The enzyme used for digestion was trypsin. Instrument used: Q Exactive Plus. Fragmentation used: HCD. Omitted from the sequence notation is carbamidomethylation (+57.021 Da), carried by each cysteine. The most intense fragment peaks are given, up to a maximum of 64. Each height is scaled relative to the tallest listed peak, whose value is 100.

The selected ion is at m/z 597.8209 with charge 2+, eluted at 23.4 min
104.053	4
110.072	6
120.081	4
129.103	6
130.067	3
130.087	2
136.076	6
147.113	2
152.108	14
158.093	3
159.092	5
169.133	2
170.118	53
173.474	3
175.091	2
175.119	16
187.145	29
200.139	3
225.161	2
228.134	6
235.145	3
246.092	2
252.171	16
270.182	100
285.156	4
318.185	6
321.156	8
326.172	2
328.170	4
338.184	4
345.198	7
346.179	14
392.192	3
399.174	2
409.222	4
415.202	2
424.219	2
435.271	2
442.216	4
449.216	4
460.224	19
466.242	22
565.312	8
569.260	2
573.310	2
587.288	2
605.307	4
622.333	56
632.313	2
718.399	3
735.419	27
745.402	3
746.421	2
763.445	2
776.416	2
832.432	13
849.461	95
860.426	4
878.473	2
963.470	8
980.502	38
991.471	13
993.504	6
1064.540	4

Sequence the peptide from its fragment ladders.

Neutral mass 1193.627 Da (precursor m/z 597.8209, 2+).

y series, reading in from the C-terminus, initial value water plus a proton (19.018):
y1 175.119: +156.101 = R
y2 338.184: +163.065 = Y
y3 409.222: +71.038 = A
y4 466.242: +57.020 = G
y5 565.312: +99.070 = V
y6 622.333: +57.021 = G
y7 735.419: +113.086 = L/I
y8 849.461: +114.042 = N
y9 980.502: +131.041 = M
MH+ - last y ion: 214.13 = a mass that would fit L/I + T

b series, N-terminal residue first, counted from a proton (1.007):
b? 346.179: +345.172 = a gap, not read here
b? 460.224: +114.045 = N
b? 573.310: +113.086 = L/I

What the steps support is <214.13>MNLGVGAYR; they leave the rest open. Any L could be I.

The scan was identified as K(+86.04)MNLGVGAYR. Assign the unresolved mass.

214.13 Da is K(+86.04), whose residues add up to 214.132.
Its calculated mass is 1193.623 Da, and the precursor gives 1193.627.

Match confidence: high
Annotated peaks: 175.119 = y1 | 338.184 = y2 | 409.222 = y3 | 466.242 = y4 | 565.312 = y5 | 622.333 = y6 | 735.419 = y7 | 849.461 = y8 | 980.502 = y9 | 346.179 = b2 | 460.224 = b3 | 573.310 = b4 | 158.093 = y1-NH3 | 321.156 = y2-NH3 | 392.192 = y3-NH3 | 449.216 = y4-NH3 | 605.307 = y6-NH3 | 832.432 = y8-NH3 | 963.470 = y9-NH3 | 328.170 = b2-H2O | 442.216 = b3-H2O | 187.145 = a1 | 318.185 = a2 | 200.139 = int. NL-CO | 228.134 = int. NL | 246.092 = int. MN | 270.182 = int. LGV | 285.156 = int. NLG | 104.053 = Imm-M | 136.076 = Imm-Y